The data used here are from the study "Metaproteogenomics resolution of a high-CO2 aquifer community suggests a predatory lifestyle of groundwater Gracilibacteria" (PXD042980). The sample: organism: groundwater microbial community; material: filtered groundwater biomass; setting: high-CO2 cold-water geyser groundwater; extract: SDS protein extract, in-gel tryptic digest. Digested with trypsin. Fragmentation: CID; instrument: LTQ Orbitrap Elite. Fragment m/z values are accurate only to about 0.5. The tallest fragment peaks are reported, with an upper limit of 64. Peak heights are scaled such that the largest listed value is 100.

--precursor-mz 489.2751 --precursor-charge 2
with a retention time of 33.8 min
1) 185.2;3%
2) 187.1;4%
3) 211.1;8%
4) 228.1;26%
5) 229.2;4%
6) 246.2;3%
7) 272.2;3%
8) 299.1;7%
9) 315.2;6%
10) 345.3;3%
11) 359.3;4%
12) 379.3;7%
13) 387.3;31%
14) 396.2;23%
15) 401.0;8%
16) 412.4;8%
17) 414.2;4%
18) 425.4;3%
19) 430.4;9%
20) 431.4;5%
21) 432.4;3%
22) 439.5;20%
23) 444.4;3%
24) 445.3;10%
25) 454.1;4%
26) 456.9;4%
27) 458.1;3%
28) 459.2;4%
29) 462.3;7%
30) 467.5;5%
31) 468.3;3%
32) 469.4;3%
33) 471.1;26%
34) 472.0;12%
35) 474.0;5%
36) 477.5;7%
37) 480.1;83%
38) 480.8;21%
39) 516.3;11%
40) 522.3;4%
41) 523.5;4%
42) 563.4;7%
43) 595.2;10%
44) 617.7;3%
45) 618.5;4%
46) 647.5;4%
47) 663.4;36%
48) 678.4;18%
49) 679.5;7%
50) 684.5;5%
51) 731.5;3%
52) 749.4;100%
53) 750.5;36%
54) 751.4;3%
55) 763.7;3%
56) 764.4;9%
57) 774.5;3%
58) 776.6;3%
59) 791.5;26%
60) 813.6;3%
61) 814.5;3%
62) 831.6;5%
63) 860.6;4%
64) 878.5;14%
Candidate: VSQFANALK - 80%; else VSQFGPSKK - 15%
The fragments do not clearly separate these candidates.
Observed mass: 976.536 Da
Peaks accounted for (first sequence): 445.3 (y4), 516.3 (y5), 663.4 (y6), 791.5 (y7), 396.2 (y7^2), 878.5 (y8), 187.1 (b2), 315.2 (b3), 462.3 (b4), 831.6 (b8), 774.5 (y7-17), 860.6 (y8-18), 480.1 (precursor-18^2)